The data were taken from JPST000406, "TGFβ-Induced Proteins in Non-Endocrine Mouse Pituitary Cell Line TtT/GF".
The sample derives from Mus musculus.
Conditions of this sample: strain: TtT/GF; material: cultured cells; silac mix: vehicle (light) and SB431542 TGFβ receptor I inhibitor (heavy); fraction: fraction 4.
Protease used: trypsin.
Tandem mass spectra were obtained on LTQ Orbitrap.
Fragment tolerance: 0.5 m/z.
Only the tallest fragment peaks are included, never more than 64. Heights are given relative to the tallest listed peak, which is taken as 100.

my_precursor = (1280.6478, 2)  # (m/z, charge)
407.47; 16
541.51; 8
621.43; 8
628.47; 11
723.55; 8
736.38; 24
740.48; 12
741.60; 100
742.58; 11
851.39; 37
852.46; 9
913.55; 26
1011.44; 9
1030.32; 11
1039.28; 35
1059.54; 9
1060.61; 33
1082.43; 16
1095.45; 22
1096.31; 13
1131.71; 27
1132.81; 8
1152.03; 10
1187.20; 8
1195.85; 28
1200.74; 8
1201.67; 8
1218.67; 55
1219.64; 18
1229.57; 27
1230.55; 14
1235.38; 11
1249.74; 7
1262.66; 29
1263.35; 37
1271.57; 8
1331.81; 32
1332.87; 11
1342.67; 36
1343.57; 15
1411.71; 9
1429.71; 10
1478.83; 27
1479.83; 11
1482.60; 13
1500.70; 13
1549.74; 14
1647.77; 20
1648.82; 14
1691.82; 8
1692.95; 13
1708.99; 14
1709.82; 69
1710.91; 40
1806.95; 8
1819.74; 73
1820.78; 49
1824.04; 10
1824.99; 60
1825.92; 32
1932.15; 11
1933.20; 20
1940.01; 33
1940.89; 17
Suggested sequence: VASILHDDC[+57.0215]AFLSAFGDLSK[+6.0201]PER[+6.0201]
Confidence: 0.99
Formula: C100[13C]12H174N30O36S; Share of listed intensity explained: 86%; From protein: Endoplasmic reticulum resident protein 44 (Erp44, Q9D1Q6); Taxon: Mus musculus; Order not shown by the fragments: V1-A2, G16-D17, P21-R23
What each peak is:
  407.47 y3
  541.51 y4
  628.47 y5
  741.60 y6
  913.55 y8
  1060.61 y9
  1131.71 y10
  1218.67 y11
  1331.81 y12
  1478.83 y13
  1549.74 y14
  1709.82 y15
  1824.99 y16
  1940.01 y17
  1039.28 y18(2+)
  1095.45 y19(2+)
  1152.03 y20(2+)
  1195.85 y21(2+)
  621.43 b6
  736.38 b7
  851.39 b8
  1011.44 b9
  1082.43 b10
  1229.57 b11
  1342.67 b12
  1429.71 b13
  1500.70 b14
  1647.77 b15
  1819.74 b17
  723.55 y6-H2O
  1200.74 y11-H2O
  1691.82 y15-H2O
  1692.95 y15-NH3
  1806.95 y16-H2O
  1411.71 b13-H2O
  1482.60 b14-H2O
  1201.67 y11-NH3 or a11
  1271.57 p-H2O(2+)
  742.58 y6 iso1
  852.46 b8 iso1
  1132.81 y10 iso1
  1219.64 y11 iso1
  1230.55 b11 iso1
  1332.87 y12 iso1
  1343.57 b12 iso1
  1479.83 y13 iso1
  1648.82 b15 iso1
  1710.91 y15 iso1
  1820.78 b17 iso1
  1825.92 y16 iso1
  1940.89 y17 iso1